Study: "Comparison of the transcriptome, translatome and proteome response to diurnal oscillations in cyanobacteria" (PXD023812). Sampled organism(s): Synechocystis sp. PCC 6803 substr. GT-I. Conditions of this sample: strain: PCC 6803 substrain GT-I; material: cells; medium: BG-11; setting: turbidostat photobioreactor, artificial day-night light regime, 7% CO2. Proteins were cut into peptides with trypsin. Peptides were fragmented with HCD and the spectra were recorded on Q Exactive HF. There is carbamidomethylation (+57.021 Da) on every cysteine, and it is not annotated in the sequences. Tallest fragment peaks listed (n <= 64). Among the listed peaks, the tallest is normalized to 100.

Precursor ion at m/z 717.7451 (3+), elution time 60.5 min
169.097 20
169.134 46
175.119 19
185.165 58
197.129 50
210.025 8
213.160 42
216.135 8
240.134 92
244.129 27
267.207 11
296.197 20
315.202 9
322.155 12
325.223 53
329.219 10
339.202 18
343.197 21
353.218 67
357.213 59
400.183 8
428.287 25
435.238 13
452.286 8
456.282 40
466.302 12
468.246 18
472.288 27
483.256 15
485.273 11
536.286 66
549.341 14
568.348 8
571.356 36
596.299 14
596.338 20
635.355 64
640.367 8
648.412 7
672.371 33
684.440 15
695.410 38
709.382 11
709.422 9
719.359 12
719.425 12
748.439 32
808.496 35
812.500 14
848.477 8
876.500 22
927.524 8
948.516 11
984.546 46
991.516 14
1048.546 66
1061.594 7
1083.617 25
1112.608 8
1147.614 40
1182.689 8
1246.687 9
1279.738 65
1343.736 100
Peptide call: IVSGVPAAIPVVGDQLVTLM(ox)R
Reliability: very strong
Runners-up: none
Elemental formula: C96H167N25O28S; Precursor error: +0.1 ppm; Bonds covered: 16 of 20; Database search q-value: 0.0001; Taxon: Synechocystis sp.; Neutral mass: 2150.213 Da; Order not fixed by the main ion series: I1-V2, S3-G4, P6-A8
Fragment assignments: 175.119 is y1+ +R; 322.155 is y2+ +M(ox); 435.238 is y3+ +L; 536.286 is y4+ +T; 635.355 is y5+ +V; 748.439 is y6+ +L; 876.500 is y7+ +Q; 991.516 is y8+ +D; 1048.546 is y9+ +G; 1147.614 is y10+ +V; 1246.687 is y11+ +V; 1343.736 is y12+ +P; 672.371 is y12++; 848.477 is y16++; 213.160 is b2+ +IV; 357.213 is b4+ +SG; 456.282 is b5+ +V; 695.410 is b8+ +PAA; 808.496 is b9+ +I; 472.288 is y4-CH4SO+; 571.356 is y5-CH4SO+; 684.440 is y6-CH4SO+; 812.500 is y7-CH4SO+; 927.524 is y8-CH4SO+; 984.546 is y9-CH4SO+; 1083.617 is y10-CH4SO+; 1182.689 is y11-CH4SO+; 1279.738 is y12-CH4SO+; 339.202 is b4-H2O+; 185.165 is a2+; 329.219 is a4+; 428.287 is a5+; 169.097 is int PA; 169.134 is int VP-CO; 197.129 is int VP; 240.134 is int PAA; 244.129 is int VSG; 296.197 is int PVV; 343.197 is int VSGV; 353.218 is int PAAI; 400.183 is int VGDQ; 468.246 is int PVVGD; 549.341 is int PAAIPV